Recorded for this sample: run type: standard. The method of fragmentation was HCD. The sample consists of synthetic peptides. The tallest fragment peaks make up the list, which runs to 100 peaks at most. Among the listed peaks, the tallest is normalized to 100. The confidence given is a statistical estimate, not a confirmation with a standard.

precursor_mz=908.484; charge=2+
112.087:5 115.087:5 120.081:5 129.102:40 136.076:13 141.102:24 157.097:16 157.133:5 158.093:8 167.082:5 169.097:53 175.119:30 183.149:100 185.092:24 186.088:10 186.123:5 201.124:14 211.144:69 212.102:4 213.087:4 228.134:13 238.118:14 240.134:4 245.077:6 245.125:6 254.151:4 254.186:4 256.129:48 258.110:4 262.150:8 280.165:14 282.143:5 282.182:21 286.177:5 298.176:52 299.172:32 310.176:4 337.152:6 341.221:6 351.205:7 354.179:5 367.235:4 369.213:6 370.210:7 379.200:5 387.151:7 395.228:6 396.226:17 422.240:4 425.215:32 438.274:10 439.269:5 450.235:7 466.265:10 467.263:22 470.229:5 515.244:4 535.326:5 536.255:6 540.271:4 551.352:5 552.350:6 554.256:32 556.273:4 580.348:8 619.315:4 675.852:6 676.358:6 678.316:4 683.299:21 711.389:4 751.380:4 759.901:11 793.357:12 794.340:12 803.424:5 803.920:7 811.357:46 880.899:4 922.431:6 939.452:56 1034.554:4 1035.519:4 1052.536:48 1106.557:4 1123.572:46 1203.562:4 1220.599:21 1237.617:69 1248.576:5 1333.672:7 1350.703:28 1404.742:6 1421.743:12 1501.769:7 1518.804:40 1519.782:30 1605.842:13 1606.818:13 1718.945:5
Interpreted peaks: 175.12 -> y1 +R, 262.15 -> y2 +S, 425.22 -> y3 +Y, 554.26 -> y4 +E, 683.30 -> y5 +E, 811.36 -> y6 +Q, 939.45 -> y7 +K, 1052.54 -> y8 +L, 1123.57 -> y9 +A, 1237.62 -> y10 +N, 619.32 -> y10^2, 1350.70 -> y11 +L, 675.85 -> y11^2, 1421.74 -> y12 +A, 1518.80 -> y13 +P, 759.90 -> y13^2, 211.14 -> b2 +PL, 298.18 -> b3 +S, 395.23 -> b4 +P, 466.27 -> b5 +A, 158.09 -> y1-NH3, 245.13 -> y2-NH3, 922.43 -> y7-NH3, 1035.52 -> y8-NH3, 1106.56 -> y9-NH3, 1220.60 -> y10-NH3, 1333.67 -> y11-NH3, 1501.77 -> y13-NH3, 751.38 -> y13-NH3^2, 280.17 -> b3-H2O, 183.15 -> a2, 367.24 -> a4, 438.27 -> a5, 141.10 -> PA-CO internal, 157.10 -> SP-CO internal, 167.08 -> SP-H2O internal, 169.10 -> PA internal, 185.09 -> SP internal, 186.09 -> NA internal, 201.12 -> LS internal, 228.13 -> LN internal, 238.12 -> SPA-H2O internal, 256.13 -> SPA internal, 258.11 -> QE internal, 282.18 -> PAL internal, 299.17 -> ALN internal, 369.21 -> LSPA internal, 370.21 -> ALNA internal, 387.15 -> QEE internal, 396.23 -> PALN internal, 467.26 -> PALNA internal, 515.24 -> KQEE internal, 580.35 -> PALNAL internal, 112.09 -> imm. R-NH3, 136.08 -> imm. Y, 676.36 -> y11^2 isotope
Peptide: PLSPALNALKQEEYSR (99%)
Modified residues: none | Calculated monoisotopic mass: 1814.9527 Da | Share of listed intensity explained: 79% | Backbone bonds with an ion: 14 of 15 | Measured neutral mass: 1814.953 Da | Residues the ladder does not order: P1-L2